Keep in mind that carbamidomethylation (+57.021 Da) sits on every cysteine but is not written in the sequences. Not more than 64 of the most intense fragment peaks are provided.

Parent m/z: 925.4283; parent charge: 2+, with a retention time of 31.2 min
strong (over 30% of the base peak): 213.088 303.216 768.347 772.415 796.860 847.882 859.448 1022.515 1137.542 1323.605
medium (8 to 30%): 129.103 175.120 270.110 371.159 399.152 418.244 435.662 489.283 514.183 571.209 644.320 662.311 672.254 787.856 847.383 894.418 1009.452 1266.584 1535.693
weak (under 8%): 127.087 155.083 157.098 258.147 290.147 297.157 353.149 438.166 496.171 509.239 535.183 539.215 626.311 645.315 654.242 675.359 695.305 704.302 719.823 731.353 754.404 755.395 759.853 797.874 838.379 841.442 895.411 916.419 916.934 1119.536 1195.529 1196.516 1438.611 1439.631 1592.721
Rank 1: GVTGPDGEDYSPWADRK (99%)
Theoretical neutral mass: 1848.8279 Da
Mass error: +7.7 ppm
Bonds covered: 14 of 16
Source protein: BAR/IMD domain-containing adapter protein 2 (BAIAP2, Q9UQB8)
Position in protein: 301-317
Neutral mass: 1848.842 Da
Peaks accounted for:
ion	m/z
y(6)	772.415
y(8)	1022.515
y(2)	303.216
y(7)	859.448
y(9)	1137.542
y(11)	1323.605
y(14)^2	796.860
y(15)^2 iso1	847.882
y(13)^2	768.347
int. PD	213.088
y(15)^2	847.383
a(2)	129.103
int. TGPD	371.159
y(11)^2	662.311
int. PDGED	514.183
int. GPD	270.110
y(4)	489.283
y(3)	418.244
y(13)	1535.693
y(10)	1266.584
y(14)-H2O^2	787.856
int. PDGE	399.152
y(5)	675.359
y(15)-H2O^2	838.379
b(2)	157.098
b(3)	258.147
y(6)-NH3	755.395
b(4)-H2O	297.157
y(9)-H2O	1119.536
b(6)-H2O	509.239
b(8)-H2O	695.305
precursor-H2O^2	916.419
y(7)-H2O	841.442
y(14)	1592.721
y(12)^2	719.823
int. GP	155.083
int. PWADR	626.311
y(6)-H2O	754.404
int. GP-CO	127.087

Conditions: Species of origin: Homo sapiens. These are HCD spectra.